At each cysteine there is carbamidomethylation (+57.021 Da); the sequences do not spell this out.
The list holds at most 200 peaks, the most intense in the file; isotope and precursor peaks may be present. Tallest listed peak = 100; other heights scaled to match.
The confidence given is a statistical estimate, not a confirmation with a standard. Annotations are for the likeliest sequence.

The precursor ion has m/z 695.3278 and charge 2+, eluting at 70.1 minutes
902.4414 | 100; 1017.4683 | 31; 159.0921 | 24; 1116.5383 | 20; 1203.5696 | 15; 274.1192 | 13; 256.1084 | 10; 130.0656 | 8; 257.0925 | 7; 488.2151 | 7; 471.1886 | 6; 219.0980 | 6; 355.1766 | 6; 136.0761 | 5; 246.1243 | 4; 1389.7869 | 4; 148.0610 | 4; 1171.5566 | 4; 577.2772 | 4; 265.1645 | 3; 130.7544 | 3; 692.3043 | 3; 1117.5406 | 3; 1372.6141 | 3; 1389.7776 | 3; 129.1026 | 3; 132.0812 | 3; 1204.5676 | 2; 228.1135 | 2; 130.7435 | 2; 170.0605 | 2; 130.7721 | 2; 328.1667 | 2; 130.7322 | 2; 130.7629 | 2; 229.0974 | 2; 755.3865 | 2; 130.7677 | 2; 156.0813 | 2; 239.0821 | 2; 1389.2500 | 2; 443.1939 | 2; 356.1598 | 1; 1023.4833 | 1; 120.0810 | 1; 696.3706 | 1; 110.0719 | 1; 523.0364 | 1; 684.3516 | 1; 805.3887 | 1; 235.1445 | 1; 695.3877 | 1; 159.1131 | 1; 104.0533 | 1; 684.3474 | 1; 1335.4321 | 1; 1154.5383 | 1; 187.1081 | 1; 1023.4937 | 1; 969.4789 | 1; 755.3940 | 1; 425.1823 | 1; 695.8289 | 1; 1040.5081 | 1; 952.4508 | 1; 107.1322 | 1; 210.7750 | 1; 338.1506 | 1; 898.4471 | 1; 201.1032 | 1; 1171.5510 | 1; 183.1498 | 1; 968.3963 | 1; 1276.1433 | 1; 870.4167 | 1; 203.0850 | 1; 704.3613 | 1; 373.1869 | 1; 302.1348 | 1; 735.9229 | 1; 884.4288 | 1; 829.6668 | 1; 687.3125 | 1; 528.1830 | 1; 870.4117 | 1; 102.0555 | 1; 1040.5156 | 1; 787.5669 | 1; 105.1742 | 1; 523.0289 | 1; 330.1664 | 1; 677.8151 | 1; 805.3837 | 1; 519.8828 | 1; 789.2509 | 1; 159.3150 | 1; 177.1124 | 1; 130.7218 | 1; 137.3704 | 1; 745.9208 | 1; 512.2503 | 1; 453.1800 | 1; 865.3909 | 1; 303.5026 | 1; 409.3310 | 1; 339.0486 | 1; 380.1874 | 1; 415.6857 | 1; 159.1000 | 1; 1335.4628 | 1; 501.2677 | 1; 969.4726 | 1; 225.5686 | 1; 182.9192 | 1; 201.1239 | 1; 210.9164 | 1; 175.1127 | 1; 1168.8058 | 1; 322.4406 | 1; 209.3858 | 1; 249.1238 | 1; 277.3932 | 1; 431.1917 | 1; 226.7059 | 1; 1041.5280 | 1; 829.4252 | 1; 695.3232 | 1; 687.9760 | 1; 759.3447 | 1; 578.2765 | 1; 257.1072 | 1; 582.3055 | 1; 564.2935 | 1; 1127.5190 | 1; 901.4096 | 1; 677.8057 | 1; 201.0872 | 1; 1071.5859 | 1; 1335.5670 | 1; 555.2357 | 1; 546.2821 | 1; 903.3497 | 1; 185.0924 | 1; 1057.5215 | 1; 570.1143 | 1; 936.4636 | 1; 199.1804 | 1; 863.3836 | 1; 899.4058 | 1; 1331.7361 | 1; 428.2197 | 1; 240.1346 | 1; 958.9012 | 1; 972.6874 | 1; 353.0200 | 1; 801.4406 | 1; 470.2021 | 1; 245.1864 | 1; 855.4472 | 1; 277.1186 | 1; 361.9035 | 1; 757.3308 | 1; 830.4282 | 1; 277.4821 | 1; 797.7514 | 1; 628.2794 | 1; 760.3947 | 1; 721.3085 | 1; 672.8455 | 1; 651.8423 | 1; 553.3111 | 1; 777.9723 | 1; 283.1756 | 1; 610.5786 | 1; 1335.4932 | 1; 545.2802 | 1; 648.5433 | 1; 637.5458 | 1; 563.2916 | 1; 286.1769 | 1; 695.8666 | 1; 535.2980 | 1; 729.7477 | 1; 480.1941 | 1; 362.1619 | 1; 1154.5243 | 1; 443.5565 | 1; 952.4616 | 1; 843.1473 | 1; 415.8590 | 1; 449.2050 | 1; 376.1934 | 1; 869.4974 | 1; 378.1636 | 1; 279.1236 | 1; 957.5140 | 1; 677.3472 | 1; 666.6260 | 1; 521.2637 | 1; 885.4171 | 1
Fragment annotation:
ion	m/z
y1	148.0610
y2	219.0980
y5	577.2772
y6	692.3043
y7	805.3887
y8	902.4414
y9	1017.4683
y10	1116.5383
y11	1203.5696
b2	274.1192
b3	373.1869
b4	488.2151
b8	969.4789
b9	1040.5156
b10	1171.5566
y2-H2O	201.0872
y8-H2O	884.4288
y8-NH3	885.4171
b2-H2O	256.1084
b3-H2O	355.1766
b4-H2O	470.2021
b8-NH3	952.4508
b9-NH3	1023.4833
b9-NH3 2+	512.2503
b10-NH3	1154.5383
a2	246.1243
parent 2+	695.3232
internal-SV-CO	159.1131
internal-SV	187.1081
internal-AM	203.0850
internal-SVD	302.1348
internal-PLDRA	553.3111
internal-PLDRAM	684.3516
immonium E	102.0555
immonium M	104.0533
immonium W	159.0921
y5 isotope	578.2765
b9 isotope	1041.5280
y10 isotope	1117.5406
y11 isotope	1204.5676
Best candidate: WSVDPLDRAMAE
Confidence: firm, 99%
PTMs: none
Formula: C60H92N16O20S
Theoretical neutral mass: 1388.6395 Da
Precursor mass error: +1.1 ppm
Matched intensity: 69%
Species: Homo sapiens

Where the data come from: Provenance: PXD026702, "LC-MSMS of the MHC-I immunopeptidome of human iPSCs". Taxonomy: Homo sapiens. Sample conditions: strain: Fibro-iPSC; material: cells; treatment: untreated; extract: MHC class I immunoprecipitation (W6/32). The peptides were measured without protease digestion. Instrument for these spectra: Q Exactive HF.